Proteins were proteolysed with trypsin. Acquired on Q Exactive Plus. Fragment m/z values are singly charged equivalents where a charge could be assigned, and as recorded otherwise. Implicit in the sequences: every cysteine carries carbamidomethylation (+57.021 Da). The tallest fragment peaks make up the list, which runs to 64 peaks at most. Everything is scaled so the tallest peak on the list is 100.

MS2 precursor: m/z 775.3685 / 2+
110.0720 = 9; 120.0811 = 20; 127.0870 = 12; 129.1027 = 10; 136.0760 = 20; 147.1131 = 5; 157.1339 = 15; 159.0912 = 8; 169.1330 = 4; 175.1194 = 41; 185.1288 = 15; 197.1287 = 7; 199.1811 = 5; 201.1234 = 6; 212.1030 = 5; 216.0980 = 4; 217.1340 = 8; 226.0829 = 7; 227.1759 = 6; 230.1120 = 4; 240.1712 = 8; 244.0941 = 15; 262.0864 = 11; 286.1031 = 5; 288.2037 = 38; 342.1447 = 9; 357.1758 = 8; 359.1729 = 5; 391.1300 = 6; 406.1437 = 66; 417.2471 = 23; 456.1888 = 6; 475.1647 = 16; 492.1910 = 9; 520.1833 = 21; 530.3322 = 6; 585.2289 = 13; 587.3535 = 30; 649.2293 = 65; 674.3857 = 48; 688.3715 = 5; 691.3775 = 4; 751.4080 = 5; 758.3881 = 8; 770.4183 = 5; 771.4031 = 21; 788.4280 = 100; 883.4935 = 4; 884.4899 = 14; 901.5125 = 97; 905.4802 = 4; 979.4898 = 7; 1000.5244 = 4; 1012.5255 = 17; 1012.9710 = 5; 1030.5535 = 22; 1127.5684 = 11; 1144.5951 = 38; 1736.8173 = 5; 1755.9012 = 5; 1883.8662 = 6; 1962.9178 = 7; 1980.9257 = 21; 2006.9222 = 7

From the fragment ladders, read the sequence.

The precursor m/z of 775.3685 at charge 2+ translates to a neutral mass of 1548.722 Da.

y series, reading in from the C-terminus, initial value water plus a proton (19.018):
y1 175.1194: +156.1016 = R
y2 288.2037: +113.0843 = L/I
y3 417.2471: +129.0434 = E
y4 530.3322: +113.0851 = L/I
y5 587.3535: +57.0213 = G
y6 674.3857: +87.0322 = S
y7 788.4280: +114.0423 = N
y8 901.5125: +113.0845 = L/I
y9 1030.5535: +129.0410 = E
y10 1144.5951: +114.0416 = N
Delta mass, final y ion to intact peptide (MH+): 405.13 = a gap, left open

b series (read from the N-terminus; start 1.007, a proton):
b(n) 406.1437: +405.1364 = a gap, left open
b(n) 520.1833: +114.0396 = N
b(n) 649.2293: +129.0460 = E

That gives (405.1364 Da)NELNSGLELR; these steps do not settle the rest. L is written for L/I.

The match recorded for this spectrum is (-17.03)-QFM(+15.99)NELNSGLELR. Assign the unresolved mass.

405.1364 = (-17.03)-QFM(+15.99) (calculated 405.136)
The whole peptide comes to 1548.724 Da, against 1548.722 measured.

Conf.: 0.99
Fragment ions: imm F at 120.0811; y1 at 175.1194; internal-NE-CO at 216.0980; internal-NE-H2O at 226.0829; internal-NE at 244.0941; internal-M(+15.99)N at 262.0864; y2 at 288.2037; b3-CH4SO at 342.1447; internal-NEL at 357.1758; internal-M(+15.99)NE at 391.1300; b3 at 406.1437; y3 at 417.2471; b4-CH4SO at 456.1888; a4 at 492.1910; b4 at 520.1833; y4 at 530.3322; b5-CH4SO at 585.2289; y5 at 587.3535; b5 at 649.2293; y6 at 674.3857; y7-H2O at 770.4183; y7-NH3 at 771.4031; y7 at 788.4280; y8-H2O at 883.4935; y8-NH3 at 884.4899; y8 at 901.5125; y9 at 1030.5535; y10-NH3 at 1127.5684; y10 at 1144.5951